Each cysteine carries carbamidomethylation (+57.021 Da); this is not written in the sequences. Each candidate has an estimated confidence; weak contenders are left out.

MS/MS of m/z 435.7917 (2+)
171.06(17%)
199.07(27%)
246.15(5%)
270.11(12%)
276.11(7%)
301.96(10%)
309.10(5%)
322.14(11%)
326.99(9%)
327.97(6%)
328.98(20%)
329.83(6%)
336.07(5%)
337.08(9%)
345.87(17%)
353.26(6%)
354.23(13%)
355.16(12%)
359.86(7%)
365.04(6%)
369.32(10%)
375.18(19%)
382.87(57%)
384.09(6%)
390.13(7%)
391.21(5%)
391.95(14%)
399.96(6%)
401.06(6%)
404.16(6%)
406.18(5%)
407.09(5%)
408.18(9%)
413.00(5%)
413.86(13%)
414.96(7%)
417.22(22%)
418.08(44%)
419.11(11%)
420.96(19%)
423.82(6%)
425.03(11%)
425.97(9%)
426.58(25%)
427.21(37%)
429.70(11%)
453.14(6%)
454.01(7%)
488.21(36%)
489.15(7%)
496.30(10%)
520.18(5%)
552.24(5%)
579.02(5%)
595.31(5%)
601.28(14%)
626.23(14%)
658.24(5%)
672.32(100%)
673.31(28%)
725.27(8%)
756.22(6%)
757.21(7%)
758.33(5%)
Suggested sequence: VVAIIVTR
Conf.: high
Next best: none close
Modified residues: none
Monoisotopic mass: 869.5698 Da
Share of listed intensity explained: 36%
Protein: HTH-type transcriptional regulator TreR (treR, P36673)
Location: 64-71
Residues whose order the peaks leave open: T7-R8
Annotated peaks: 276.11 (y2) | 375.18 (y3) | 488.21 (y4) | 601.28 (y5) | 672.32 (y6) | 199.07 (b2) | 270.11 (b3) | 496.30 (b5) | 595.31 (b6) | 171.06 (a2) | 426.58 (precursor-H2O(2+)) | 489.15 (y4+i) | 673.31 (y6+i)

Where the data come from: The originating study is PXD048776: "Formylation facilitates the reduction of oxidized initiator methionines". The sample was sourced from Escherichia coli. The sample: method: C18 nanoLC, Orbitrap Fusion Lumos, positive mode, DDA CID. The protease used was trypsin. Precursor fragmentation: CID. Low-resolution MS/MS; allow 0.5 m/z on fragment masses.